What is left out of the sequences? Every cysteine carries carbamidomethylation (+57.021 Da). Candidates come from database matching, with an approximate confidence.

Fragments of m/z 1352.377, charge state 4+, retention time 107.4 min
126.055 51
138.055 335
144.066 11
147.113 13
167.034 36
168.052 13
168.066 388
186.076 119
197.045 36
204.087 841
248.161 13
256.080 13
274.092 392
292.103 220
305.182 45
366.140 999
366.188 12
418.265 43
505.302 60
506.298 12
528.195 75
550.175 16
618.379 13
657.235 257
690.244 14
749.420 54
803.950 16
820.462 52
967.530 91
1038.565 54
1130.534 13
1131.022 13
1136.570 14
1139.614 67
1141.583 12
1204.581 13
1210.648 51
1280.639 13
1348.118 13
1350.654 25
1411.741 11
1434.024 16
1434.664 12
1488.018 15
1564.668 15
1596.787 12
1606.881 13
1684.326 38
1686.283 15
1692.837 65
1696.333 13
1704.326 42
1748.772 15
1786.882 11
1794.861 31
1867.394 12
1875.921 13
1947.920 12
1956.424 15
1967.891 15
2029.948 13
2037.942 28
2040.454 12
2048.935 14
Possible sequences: unknown
Neutral mass: 5405.479 Da

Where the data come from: Taxonomy: Homo sapiens. The sample: material: tracheal aspirate; clinical group: intubated premature infant with lung injury. Enzyme used for proteolysis: trypsin. MS instrument: Q Exactive | fragmentation: HCD.